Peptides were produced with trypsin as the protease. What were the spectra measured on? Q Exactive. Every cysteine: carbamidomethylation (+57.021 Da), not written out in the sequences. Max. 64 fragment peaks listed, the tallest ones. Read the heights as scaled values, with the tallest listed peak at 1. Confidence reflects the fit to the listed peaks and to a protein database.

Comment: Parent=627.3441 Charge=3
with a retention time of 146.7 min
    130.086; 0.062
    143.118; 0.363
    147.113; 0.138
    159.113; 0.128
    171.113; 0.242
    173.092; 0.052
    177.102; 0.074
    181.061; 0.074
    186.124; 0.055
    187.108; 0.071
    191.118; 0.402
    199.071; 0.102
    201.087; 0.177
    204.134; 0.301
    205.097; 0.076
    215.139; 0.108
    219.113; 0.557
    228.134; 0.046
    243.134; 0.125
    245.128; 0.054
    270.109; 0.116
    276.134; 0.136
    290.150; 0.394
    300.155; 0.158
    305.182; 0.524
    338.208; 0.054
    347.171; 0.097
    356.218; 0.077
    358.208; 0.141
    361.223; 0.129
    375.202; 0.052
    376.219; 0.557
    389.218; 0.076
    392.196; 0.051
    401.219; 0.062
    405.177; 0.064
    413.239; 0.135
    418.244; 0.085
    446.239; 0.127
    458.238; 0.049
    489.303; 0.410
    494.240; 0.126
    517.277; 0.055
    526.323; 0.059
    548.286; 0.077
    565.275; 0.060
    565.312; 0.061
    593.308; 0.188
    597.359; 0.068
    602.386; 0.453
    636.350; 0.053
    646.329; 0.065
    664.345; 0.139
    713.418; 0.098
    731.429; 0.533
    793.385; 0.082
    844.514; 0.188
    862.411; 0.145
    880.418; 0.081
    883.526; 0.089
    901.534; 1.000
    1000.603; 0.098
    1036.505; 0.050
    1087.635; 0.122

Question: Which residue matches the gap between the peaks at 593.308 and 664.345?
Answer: The match is alanine (A): gap 71.037, residue mass 71.037.

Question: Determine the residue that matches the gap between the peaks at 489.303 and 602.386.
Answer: The gap is 113.083, which matches leucine or isoleucine (L/I), residue mass 113.084.

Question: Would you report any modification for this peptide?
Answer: No.

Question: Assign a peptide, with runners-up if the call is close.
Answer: FAAVGFAESVGLELLATGK, probability 99%

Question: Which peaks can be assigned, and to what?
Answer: 147.113 [y(1)]; 204.134 [y(2)]; 305.182 [y(3)]; 376.219 [y(4)]; 489.303 [y(5)]; 602.386 [y(6)]; 731.429 [y(7)]; 844.514 [y(8)]; 901.534 [y(9)]; 1000.603 [y(10)]; 1087.635 [y(11)]; 219.113 [b(2)]; 290.150 [b(3)]; 389.218 [b(4)]; 446.239 [b(5)]; 593.308 [b(6)]; 664.345 [b(7)]; 793.385 [b(8)]; 880.418 [b(9)]; 1036.505 [b(11)]; 130.086 [y(1)-17]; 186.124 [y(2)-18]; 187.108 [y(2)-17]; 358.208 [y(4)-18]; 713.418 [y(7)-18]; 883.526 [y(9)-18]; 646.329 [b(7)-18]; 862.411 [b(9)-18]; 191.118 [a(2)]; 361.223 [a(4)]; 418.244 [a(5)]; 565.312 [a(6)]; 636.350 [a(7)]; 143.118 [internal-AV-28]; 171.113 [internal-AV]; 173.092 [internal-AT]; 177.102 [internal-GF-28]; 201.087 [internal-AE]; 205.097 [internal-GF]; 215.139 [internal-LE-28]; 228.134 [internal-AVG]; 243.134 [internal-LE]; 276.134 [internal-GFA]; 300.155 [internal-GLE]; 338.208 [internal-LEL-18]; 356.218 [internal-LEL]; 375.202 [internal-AVGF]; 405.177 [internal-GFAE]; 413.239 [internal-GLEL]

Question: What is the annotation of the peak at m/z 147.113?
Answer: The peak at m/z 147.113 comes from y(1), that is, the last residue (K), charge 1+.

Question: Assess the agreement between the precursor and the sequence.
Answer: The error is +0.7 ppm, given a calculated m/z of 627.3436.

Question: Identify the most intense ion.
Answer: The signal at m/z 901.534 corresponds to y(9), namely the last 9 residues (GLELLATGK), charge 1+.